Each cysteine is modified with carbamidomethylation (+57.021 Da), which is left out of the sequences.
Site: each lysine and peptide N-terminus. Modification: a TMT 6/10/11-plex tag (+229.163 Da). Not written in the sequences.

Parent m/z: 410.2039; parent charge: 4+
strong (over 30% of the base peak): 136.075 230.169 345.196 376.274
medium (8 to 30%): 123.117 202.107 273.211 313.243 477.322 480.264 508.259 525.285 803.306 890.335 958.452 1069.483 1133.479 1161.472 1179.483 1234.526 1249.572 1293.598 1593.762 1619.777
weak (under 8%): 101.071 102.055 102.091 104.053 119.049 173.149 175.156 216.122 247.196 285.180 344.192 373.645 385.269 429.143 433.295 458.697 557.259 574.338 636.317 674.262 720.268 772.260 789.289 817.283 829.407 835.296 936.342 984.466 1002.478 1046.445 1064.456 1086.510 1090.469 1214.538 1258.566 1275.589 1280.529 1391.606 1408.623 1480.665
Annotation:
m/z 101.07: imm Q
m/z 104.05: imm M
m/z 136.08: imm Y
m/z 230.17: cleaved tag
m/z 345.20: b1
m/z 376.27: y1
m/z 477.32: y2
m/z 480.26: a2
m/z 508.26: b2
m/z 557.26: y7-NH3^2
m/z 574.34: y3-NH3
m/z 636.32: b3
m/z 803.31: b4
m/z 984.47: y6-H2O
m/z 1002.48: y6
m/z 1133.48: a7
m/z 1161.47: b7
m/z 1275.59: y8-H2O
m/z 1293.60: y8
Best candidate: DYQELMNTK, carrying a calcium ion in place of two protons (+37.947 Da) at an undetermined site
Confidence in the match: 90%

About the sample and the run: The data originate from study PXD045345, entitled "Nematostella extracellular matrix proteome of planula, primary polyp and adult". The sample was obtained from Nematostella vectensis. Recorded for this sample: material: decellularized mesoglea (extracellular matrix). Digested with trypsin. Tandem mass spectra were obtained on Q Exactive.